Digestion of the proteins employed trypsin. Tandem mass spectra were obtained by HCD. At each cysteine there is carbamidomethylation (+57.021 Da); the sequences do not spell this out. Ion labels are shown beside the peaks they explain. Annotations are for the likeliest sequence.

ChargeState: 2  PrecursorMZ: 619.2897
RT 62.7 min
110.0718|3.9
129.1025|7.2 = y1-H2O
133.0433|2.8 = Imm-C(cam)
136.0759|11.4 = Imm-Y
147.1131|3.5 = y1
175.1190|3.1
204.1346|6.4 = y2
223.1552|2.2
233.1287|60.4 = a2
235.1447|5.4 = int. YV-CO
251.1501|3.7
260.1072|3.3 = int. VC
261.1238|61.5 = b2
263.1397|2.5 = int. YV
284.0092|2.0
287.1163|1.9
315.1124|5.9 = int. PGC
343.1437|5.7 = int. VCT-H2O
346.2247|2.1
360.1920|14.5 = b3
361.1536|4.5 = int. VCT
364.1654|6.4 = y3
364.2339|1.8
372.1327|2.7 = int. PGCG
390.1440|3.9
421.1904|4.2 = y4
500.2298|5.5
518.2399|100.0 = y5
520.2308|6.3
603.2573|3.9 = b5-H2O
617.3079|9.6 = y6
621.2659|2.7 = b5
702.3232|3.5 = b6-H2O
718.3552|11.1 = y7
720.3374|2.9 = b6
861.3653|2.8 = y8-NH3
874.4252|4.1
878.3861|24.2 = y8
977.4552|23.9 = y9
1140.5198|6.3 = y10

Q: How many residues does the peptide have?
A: 11 amino acid residues.

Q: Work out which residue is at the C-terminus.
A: K, lysine.

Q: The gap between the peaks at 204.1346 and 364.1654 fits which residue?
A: The gap amounts to 160.0308; the matching residue is cysteine (C) with carbamidomethylation at residue mass 160.0306.

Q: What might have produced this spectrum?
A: PYVCTVPGCGK
Probability: 99%

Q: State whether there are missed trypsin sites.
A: None present.

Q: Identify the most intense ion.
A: At m/z 518.2399 the ion is y5, which denotes the last 5 residues (PGCGK), charge 1+.